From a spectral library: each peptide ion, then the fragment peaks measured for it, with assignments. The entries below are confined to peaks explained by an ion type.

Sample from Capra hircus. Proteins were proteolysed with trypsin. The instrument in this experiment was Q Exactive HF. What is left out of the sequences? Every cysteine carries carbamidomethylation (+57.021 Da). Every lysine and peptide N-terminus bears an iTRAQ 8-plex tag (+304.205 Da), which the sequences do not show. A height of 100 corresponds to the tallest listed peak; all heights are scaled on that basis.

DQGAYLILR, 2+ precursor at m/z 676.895
101.071 5 imm(Q)
112.087 10 imm(R-17)
136.076 38 imm(Y)
158.093 12 y1-17
175.119 88 y1
199.181 4 int LI-28
227.176 9 int LI
257.125 4 int QGA
271.178 19 y2-17
277.157 8 int YL
288.204 13 y2
292.129 7 int GAY
384.258 5 y3-17
401.288 9 y3
405.214 11 int GAYL
420.238 56 b1
514.372 10 y4
520.309 5 a2
548.295 9 b2
605.320 15 b3
748.478 7 y6
805.485 20 y7
811.421 12 a5
839.415 43 b5
916.532 18 y8-17
924.511 4 a6
933.551 89 y8
952.502 26 b6
1048.579 100 b7-17
1065.579 7 b7
Reliability: high, 99%

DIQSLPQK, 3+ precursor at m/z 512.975
101.071 12 imm(Q)
198.124 4 int PQ-28
226.118 7 int PQ
330.204 6 y3-17^2
338.716 17 y3^2
420.235 100 b1
451.314 34 y1
505.328 7 a2
533.320 31 b2
550.344 6 y7-18^2
561.360 4 y2-18
562.345 12 y2-17
579.371 11 y2
633.386 4 a3
661.378 22 b3
676.426 34 y3
720.412 5 a4
730.399 30 b4-18
748.410 16 b4
843.483 2 b5-18
Reliability: high, 99%

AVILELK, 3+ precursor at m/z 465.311
102.055 18 imm(E)
305.210 11 whole tag
348.252 3 a1
376.246 81 b1
447.319 14 a2
451.314 50 y1
475.315 100 b2
546.386 2 y2-18
560.409 6 a3
564.398 19 y2
588.398 61 b3
675.432 5 y3-18
693.443 7 y3
701.487 10 b4
806.534 2 y4
830.519 5 b5
Reliability: high, 99%